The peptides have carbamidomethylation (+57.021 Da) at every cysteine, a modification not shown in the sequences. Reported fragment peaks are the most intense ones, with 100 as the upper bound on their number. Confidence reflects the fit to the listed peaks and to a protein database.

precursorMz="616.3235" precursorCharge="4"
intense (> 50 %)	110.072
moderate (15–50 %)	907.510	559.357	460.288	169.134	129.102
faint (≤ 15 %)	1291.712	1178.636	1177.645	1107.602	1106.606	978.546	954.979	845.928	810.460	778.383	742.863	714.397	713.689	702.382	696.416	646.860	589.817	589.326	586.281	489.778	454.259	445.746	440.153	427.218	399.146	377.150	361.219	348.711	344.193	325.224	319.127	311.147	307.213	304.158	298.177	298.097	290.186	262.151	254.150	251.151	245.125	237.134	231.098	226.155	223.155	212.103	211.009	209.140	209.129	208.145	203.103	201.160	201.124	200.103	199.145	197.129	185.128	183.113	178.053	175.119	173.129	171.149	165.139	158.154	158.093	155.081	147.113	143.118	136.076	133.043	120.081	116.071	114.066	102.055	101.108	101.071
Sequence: KPVTEFATCHLAQ[+0.9840]APNHVVVSR 55%; KPVTEFATCHLAQAPNHVVVSR isolated at M+1 35%
A deamidated peptide is hard to tell from a heavier isotope of the unmodified one.
What each peak is (best match): 175.119 = y(1); 262.151 = y(2); 361.219 = y(3); 460.288 = y(4); 559.357 = y(5); 696.416 = y(6); 348.711 = y(6)++; 810.460 = y(7); 907.510 = y(8); 454.259 = y(8)++; 978.546 = y(9); 489.778 = y(9)++; 1178.636 = y(11); 589.817 = y(11)++; 1291.712 = y(12); 226.155 = b(2); 325.224 = b(3); 702.382 = b(6); 586.281 = b(10)++; 742.863 = b(13)++; 778.383 = b(14)++; 158.093 = y(1)-NH3; 245.125 = y(2)-NH3; 344.193 = y(3)-NH3; 445.746 = y(8)-NH3++; 208.145 = b(2)-H2O; 209.129 = b(2)-NH3; 307.213 = b(3)-H2O; 101.108 = a(1); 169.134 = internal-PV-CO; 171.149 = internal-VV-CO; 173.129 = internal-VT-CO; 183.113 = internal-VT-H2O; 185.128 = internal-LA; 197.129 = internal-PV; 199.145 = internal-VV; 201.124 = internal-VT; 203.103 = internal-TE-CO; 209.140 = internal-HV-CO; 212.103 = internal-PN; 223.155 = internal-HL-CO; 231.098 = internal-TE; 237.134 = internal-HV; 251.151 = internal-HL; 298.097 = internal-CH; 298.177 = internal-PVT; 399.146 = internal-TCH; 427.218 = internal-PVTE; 102.055 = imm(E); 110.072 = imm(H); 120.081 = imm(F); 133.043 = imm(C(cam))

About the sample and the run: The specimen is from Rattus norvegicus. The sample: method: nanoLC-MS/MS, data-dependent acquisition, label-free. The protein sample was treated with trypsin for digestion.